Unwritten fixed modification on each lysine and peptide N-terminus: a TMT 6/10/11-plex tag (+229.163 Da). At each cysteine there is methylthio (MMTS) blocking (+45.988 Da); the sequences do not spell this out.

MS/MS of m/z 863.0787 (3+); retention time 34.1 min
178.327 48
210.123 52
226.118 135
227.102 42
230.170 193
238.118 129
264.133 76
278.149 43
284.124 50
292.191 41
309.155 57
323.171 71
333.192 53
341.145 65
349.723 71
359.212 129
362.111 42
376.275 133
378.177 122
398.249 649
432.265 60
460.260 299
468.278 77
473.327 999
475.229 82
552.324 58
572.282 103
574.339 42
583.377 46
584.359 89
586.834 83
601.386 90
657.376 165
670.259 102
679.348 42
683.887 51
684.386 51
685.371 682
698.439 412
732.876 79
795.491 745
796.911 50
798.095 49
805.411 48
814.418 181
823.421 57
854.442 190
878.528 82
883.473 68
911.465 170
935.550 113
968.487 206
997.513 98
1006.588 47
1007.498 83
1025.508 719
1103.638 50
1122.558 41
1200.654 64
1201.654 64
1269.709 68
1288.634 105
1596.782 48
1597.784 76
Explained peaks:
* 473.327 = y2
* 795.491 = y5
* 1025.508 = b8
* 685.371 = b4
* 398.249 = y5^2
* 698.439 = y4
* 460.260 = b2
* 968.487 = b7
* 230.170 = intact tag
* 911.465 = b6
* 657.376 = a4
* 226.118 = int PQ
* 376.275 = y1
* 359.212 = b1
* 935.550 = y7-H3PO4
* 1288.634 = b11-H3PO4
* 997.513 = a8
* 601.386 = y3
* 584.359 = y3-NH3
* 1007.498 = b8-H2O
* 878.528 = y6-H3PO4
* 732.876 = y12-H3PO4^2
* 468.278 = y7-H3PO4^2
* 349.723 = y4^2
* 323.171 = int PQP
* 883.473 = a6
* 341.145 = int PEGG
* 432.265 = a2
* 552.324 = y9-H3PO4^2
* 309.155 = int GGPP
* 284.124 = int PEG
* 1103.638 = y9-H3PO4
* 1006.588 = y8-H3PO4
* 583.377 = y3-H2O
* 362.111 = int PPS[Phospho]
* 227.102 = int PE
* 1122.558 = b9
Candidate: ETPQPEGGPPS[Phospho]PAGT[Phospho]PPQPK - 99%
Mods: phosphorylation on S11 and phosphorylation on T15; Formula: C102[13C]8H175N25[15N]2O40P2; Precursor mass error: -1.2 ppm; Share of listed intensity explained: 78%; Backbone bonds with an ion: 12 of 19; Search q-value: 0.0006; Source protein: Junctophilin-2 (Jph2, Q9ET78)

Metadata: This one is from Mus musculus. Sample conditions: strain: C57BL/6J; material: quadriceps muscle; extract: TiO2 phosphopeptide enrichment (acetyl-lysine flow-through); sex: female; mixed groups: young, aged, aged + Corylin, pooled reference. Digest: trypsin. The measurements were made on Orbitrap Fusion Lumos.